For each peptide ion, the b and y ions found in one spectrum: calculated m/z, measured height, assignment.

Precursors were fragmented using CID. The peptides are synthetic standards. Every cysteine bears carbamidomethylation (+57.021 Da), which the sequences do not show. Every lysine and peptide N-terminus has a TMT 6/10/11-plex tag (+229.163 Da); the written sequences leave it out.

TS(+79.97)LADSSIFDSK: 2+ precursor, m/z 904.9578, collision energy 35
1. (331.218, 90) = b1
2. (376.276, 560) = y1
3. (463.308, 1000) = y2
4. (498.216, 70) = b2
5. (506.779, 100) = y7++
6. (564.293, 20) = y8++
7. (578.335, 140) = y3
8. (611.300, 50) = b3
9. (656.353, 80) = y10++
10. (682.337, 250) = b4
11. (725.403, 290) = y4
12. (739.852, 80) = y11++
13. (797.364, 580) = b5
14. (838.487, 340) = y5
15. (884.396, 260) = b6
16. (925.519, 170) = y6
17. (971.428, 30) = b7
18. (1012.551, 1000) = y7
19. (1084.512, 40) = b8
20. (1127.578, 330) = y8
21. (1198.615, 410) = y9
22. (1231.581, 90) = b9
23. (1311.699, 320) = y10
24. (1346.608, 430) = b10
25. (1433.640, 70) = b11
26. (1478.698, 40) = y11

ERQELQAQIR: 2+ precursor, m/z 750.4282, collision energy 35
1. (288.203, 36) = y2
2. (359.213, 96) = b1
3. (416.262, 36) = y3
4. (443.253, 24) = b5++
5. (487.299, 72) = y4
6. (493.275, 24) = y8++
7. (507.283, 72) = b6++
8. (515.314, 157) = b2
9. (571.325, 1000) = y9++
10. (606.830, 711) = b8++
11. (615.357, 84) = y5
12. (643.372, 96) = b3
13. (663.372, 410) = b9++
14. (728.441, 663) = y6
15. (772.415, 349) = b4
16. (857.484, 120) = y7
17. (885.499, 60) = b5
18. (985.543, 253) = y8
19. (1013.558, 84) = b6
20. (1084.595, 84) = b7
21. (1141.644, 48) = y9
22. (1212.653, 157) = b8
23. (1325.737, 337) = b9

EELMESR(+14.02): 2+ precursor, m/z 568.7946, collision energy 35
1. (189.135, 50) = y1
2. (268.628, 10) = y4++
3. (276.167, 710) = y2
4. (359.213, 90) = b1
5. (405.209, 10) = y3
6. (488.255, 150) = b2
7. (536.250, 70) = y4
8. (601.339, 110) = b3
9. (649.334, 110) = y5
10. (732.380, 190) = b4
11. (778.376, 100) = y6
12. (861.423, 1000) = b5
13. (948.455, 130) = b6

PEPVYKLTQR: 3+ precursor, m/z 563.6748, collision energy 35
1. (175.119, 71) = y1
2. (303.178, 14) = y2
3. (404.225, 29) = y3
4. (437.787, 29) = y5++
5. (456.266, 400) = b2
6. (517.309, 43) = y4
7. (519.319, 86) = y6++
8. (553.318, 57) = b3
9. (586.858, 314) = b6++
10. (617.379, 1000) = y8++
11. (643.400, 314) = b7++
12. (652.387, 129) = b4
13. (681.901, 57) = y9++
14. (693.924, 371) = b8++
15. (757.953, 700) = b9++
16. (815.450, 14) = b5
17. (1037.630, 14) = y6
18. (1233.752, 43) = y8

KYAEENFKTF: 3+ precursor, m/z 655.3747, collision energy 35
1. (267.134, 33) = y2
2. (294.218, 164) = b1++
3. (375.749, 246) = b2++
4. (386.234, 33) = y4++
5. (411.268, 394) = b3++
6. (475.789, 886) = b4++
7. (507.777, 33) = y6++
8. (540.310, 886) = b5++
9. (572.298, 803) = y7++
10. (587.428, 82) = b1
11. (597.332, 1000) = b6++
12. (607.816, 33) = y8++
13. (624.392, 590) = y3
14. (670.866, 443) = b7++
15. (750.491, 16) = b2
16. (771.460, 492) = y4
17. (821.529, 213) = b3
18. (849.495, 197) = b8++
19. (885.503, 394) = y5
20. (950.571, 82) = b4
21. (1014.546, 246) = y6
22. (1079.614, 131) = b5
23. (1143.588, 148) = y7
24. (1214.625, 82) = y8
25. (1340.725, 49) = b7
26. (1377.689, 66) = y9

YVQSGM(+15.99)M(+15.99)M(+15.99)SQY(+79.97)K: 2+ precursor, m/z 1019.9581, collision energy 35
1. (376.276, 270) = y1
2. (393.234, 620) = b1
3. (492.302, 910) = b2
4. (619.305, 370) = y2
5. (620.361, 1000) = b3
6. (638.255, 70) = y7++
7. (666.765, 30) = y8++
8. (707.393, 550) = b4
9. (710.281, 20) = y9++
10. (747.364, 20) = y3
11. (764.414, 300) = b5
12. (774.311, 10) = y10++
13. (823.845, 130) = y11++
14. (834.396, 560) = y4
15. (911.449, 450) = b6
16. (981.431, 470) = y5
17. (1058.485, 170) = b7
18. (1128.467, 200) = y6
19. (1205.520, 170) = b8
20. (1275.502, 170) = y7
21. (1292.552, 180) = b9
22. (1332.524, 340) = y8
23. (1419.556, 500) = y9
24. (1420.611, 250) = b10
25. (1547.614, 40) = y10
26. (1646.683, 240) = y11
27. (1663.641, 190) = b11

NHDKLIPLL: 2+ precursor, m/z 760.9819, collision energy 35
1. (342.239, 30) = y3
2. (344.213, 10) = b1
3. (477.282, 40) = b4++
4. (533.824, 270) = b5++
5. (589.379, 80) = y8++
6. (590.366, 1000) = b6++
7. (596.299, 110) = b3
8. (638.893, 60) = b7++
9. (695.435, 210) = b8++
10. (925.665, 80) = y6
11. (1066.641, 20) = b5
12. (1179.725, 130) = b6

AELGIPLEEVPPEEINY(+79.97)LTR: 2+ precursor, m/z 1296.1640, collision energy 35
1. (430.250, 80) = b2
2. (543.334, 120) = b3
3. (600.355, 430) = b4
4. (632.280, 40) = y4
5. (713.440, 840) = b5
6. (746.323, 40) = y5
7. (810.492, 50) = b6
8. (834.879, 30) = y13++
9. (859.407, 50) = y6
10. (923.576, 100) = b7
11. (988.450, 70) = y7
12. (1025.001, 10) = y17++
13. (1052.619, 170) = b8
14. (1081.543, 80) = y18++
15. (1117.493, 120) = y8
16. (1146.064, 40) = y19++
17. (1181.661, 410) = b9
18. (1214.545, 430) = y9
19. (1280.730, 880) = b10
20. (1311.598, 1000) = y10
21. (1377.783, 110) = b11
22. (1410.667, 200) = y11
23. (1539.709, 20) = y12
24. (1603.878, 50) = b13
25. (1668.752, 40) = y13
26. (1732.921, 40) = b14
27. (1781.836, 140) = y14
28. (1846.005, 20) = b15
29. (1878.888, 590) = y15
30. (1960.048, 10) = b16
31. (1991.973, 30) = y16

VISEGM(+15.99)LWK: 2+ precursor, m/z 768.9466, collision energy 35
1. (329.239, 840) = b1
2. (376.276, 820) = y1
3. (442.323, 720) = b2
4. (504.773, 10) = y6++
5. (529.355, 320) = b3
6. (562.355, 620) = y2
7. (604.831, 80) = y8++
8. (658.397, 1000) = b4
9. (675.439, 320) = y3
10. (715.419, 340) = b5
11. (822.474, 110) = y4
12. (862.454, 200) = b6
13. (879.496, 580) = y5
14. (975.538, 460) = b7
15. (1008.539, 230) = y6
16. (1095.571, 720) = y7
17. (1161.618, 390) = b8
18. (1208.655, 740) = y8